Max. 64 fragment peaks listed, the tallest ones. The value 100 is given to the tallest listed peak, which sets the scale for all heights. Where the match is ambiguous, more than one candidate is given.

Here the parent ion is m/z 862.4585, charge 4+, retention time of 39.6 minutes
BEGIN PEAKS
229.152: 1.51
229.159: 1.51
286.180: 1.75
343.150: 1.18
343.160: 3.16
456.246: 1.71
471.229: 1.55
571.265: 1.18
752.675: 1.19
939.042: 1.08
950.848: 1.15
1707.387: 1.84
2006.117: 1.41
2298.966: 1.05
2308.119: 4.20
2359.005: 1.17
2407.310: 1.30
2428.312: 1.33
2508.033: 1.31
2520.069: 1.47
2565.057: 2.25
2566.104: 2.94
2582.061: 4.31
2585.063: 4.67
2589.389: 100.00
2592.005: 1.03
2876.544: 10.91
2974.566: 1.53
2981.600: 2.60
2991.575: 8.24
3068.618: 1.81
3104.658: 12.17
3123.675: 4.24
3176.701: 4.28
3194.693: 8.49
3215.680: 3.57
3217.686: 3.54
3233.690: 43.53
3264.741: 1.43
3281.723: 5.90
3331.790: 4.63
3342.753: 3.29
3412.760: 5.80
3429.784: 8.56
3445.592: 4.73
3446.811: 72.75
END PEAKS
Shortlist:
1) NVEIDPEIQKVKSREREQIKSLNNQFASF - 0.90
Modified residues: none; Monoisotopic mass: 3445.7954 Da; Mass error: +2.8 ppm; Share of listed intensity explained: 51%; Bonds covered: 8 of 28; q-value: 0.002; Protein match: Keratin, type II cytoskeletal 1 (KRT1, P04264); Position in protein: 166-194; Measured neutral mass: 3445.805 Da; Order not shown by the fragments: N1-V2, P6-Q25
Assignments: b3+ at 343.160, b4+ at 456.246, y4+ at 471.229, b5+ at 571.265, y24+ at 2876.544, y25-NH3+ at 2974.566, y25+ at 2991.575, y26+ at 3104.658, b26+ at 3123.675, b27-H2O+ at 3176.701, b27+ at 3194.693, y27-H2O+ at 3215.680, y27+ at 3233.690, b28-NH3+ at 3264.741, b28+ at 3281.723, precursor+ at 3446.811

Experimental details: This sample is of Arabidopsis thaliana origin. The study maps in vitro phosphorylation sites of the Arabidopsis phosphatase BSU1 (Kelch domain, phosphatase domain and full-length protein) expressed in baculovirus-infected insect cells. The proteins were analysed alone (control) or after incubation with the GSK3 kinase BIN2 expressed in E. coli, with ATP and MgCl2. Proteins were subjected to digestion with chymotrypsin.